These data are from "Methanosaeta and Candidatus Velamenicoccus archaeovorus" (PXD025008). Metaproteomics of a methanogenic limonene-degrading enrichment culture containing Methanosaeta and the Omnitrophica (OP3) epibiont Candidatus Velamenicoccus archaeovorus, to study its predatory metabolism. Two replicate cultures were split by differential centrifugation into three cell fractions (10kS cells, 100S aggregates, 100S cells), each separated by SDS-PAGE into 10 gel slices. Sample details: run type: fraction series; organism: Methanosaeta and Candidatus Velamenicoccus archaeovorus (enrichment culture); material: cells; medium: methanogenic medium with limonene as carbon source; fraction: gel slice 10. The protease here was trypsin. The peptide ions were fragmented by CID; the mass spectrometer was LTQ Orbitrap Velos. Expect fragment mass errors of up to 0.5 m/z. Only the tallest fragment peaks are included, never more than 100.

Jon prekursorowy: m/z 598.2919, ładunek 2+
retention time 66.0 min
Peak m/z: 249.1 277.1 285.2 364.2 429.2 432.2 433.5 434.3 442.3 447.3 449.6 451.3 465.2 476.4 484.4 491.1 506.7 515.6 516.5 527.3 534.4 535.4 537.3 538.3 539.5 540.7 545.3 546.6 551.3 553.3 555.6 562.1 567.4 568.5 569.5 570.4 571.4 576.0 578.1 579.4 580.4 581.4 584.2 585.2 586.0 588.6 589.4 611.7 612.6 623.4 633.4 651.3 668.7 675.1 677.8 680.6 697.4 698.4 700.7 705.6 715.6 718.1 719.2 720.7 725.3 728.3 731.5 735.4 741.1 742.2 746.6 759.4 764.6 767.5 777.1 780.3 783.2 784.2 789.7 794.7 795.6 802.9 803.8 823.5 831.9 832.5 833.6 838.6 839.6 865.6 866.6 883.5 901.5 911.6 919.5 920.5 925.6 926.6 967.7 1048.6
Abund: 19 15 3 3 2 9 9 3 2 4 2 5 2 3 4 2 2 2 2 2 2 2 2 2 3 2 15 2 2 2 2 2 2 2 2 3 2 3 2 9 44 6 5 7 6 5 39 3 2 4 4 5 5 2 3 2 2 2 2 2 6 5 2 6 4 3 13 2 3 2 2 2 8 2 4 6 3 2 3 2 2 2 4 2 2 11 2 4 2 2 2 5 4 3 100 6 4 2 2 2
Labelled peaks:
919.5	y7+
589.4	precursor-H2O++
249.1	a2+
545.3	y4+
277.1	b2+
731.5	y5+
832.5	y6+
432.2	y3+
764.6	b6+
920.5	y7+ iso1
651.3	b5+
901.5	y7-H2O+
633.4	b5-H2O+
447.3	b4-H2O+
364.2	b3+
285.2	y2+
911.6	b7+
746.6	b6-H2O+
833.6	y6+ iso1
Best hit: YLSTWLFHE, 0.99
Mods: none | Precursor mass error: -1.4 ppm | Intensity explained: 49% | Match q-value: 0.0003